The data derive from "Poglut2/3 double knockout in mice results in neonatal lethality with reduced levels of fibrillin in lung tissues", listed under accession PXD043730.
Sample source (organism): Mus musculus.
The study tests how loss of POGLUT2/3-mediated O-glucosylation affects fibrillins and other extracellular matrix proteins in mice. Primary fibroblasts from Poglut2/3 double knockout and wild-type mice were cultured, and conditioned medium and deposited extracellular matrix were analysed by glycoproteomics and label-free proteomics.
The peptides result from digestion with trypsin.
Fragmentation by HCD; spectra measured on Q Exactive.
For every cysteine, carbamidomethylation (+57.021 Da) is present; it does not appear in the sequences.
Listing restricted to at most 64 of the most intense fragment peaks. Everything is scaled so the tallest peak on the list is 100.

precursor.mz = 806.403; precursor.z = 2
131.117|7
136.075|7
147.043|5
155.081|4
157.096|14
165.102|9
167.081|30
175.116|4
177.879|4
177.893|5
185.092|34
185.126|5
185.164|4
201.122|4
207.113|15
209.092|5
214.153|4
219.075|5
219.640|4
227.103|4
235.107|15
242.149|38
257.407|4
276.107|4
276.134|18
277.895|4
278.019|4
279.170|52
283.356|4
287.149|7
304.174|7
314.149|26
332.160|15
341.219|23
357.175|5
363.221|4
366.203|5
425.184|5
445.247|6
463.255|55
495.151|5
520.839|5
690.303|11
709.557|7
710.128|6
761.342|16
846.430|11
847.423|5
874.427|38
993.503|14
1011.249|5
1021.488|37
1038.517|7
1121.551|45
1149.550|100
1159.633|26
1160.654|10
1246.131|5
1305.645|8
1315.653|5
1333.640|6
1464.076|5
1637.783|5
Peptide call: FRCPEAIFQPSFL [possible] / FRCPEALFQPSFL [possible]
The I/L forms fit the peaks equally well.
Identified fragments (top candidate): 279.170 = y2 | 287.149 = b2-NH3 | 304.174 = b2 | 314.149 = internal-PSF-H2O | 332.160 = internal-PSF | 366.203 = y3 | 445.247 = y4-H2O | 463.255 = y4 | 690.303 = b5 | 761.342 = b6 | 846.430 = a7 | 874.427 = b7 | 993.503 = a8 | 1021.488 = b8 | 1121.551 = a9 | 1149.550 = b9 | 1305.645 = a11 | 1333.640 = b11